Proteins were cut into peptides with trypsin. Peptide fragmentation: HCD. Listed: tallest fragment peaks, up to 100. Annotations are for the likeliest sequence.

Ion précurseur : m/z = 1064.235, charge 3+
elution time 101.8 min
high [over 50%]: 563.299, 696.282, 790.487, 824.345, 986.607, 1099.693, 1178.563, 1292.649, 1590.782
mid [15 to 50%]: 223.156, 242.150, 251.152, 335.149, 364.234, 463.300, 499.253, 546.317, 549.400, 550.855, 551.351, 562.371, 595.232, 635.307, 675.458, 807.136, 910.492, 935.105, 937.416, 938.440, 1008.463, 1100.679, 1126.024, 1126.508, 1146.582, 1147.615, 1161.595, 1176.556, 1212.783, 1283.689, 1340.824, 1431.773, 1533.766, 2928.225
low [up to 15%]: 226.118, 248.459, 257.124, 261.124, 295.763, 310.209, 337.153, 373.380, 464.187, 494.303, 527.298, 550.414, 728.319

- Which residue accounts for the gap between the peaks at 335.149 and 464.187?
  Gap of 129.038 observed, consistent with residue mass 129.043 for glutamate (E).

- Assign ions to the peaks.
  335.15,y2
464.19,y3
595.23,y4
696.28,y5
824.35,y6
937.42,y7
1008.46,y8
1178.56,y10
1533.77,y14
1590.78,y15
251.15,b2
364.23,b3
463.30,b4
562.37,b5
675.46,b6
790.49,b7
986.61,b9
1099.69,b10
1212.78,b11
1340.82,b12
223.16,a2
242.15,int(LQ)

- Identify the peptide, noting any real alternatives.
  HIIVVLDPVLLQMEGGGQLLGALQTMEC(cam)R, 0.99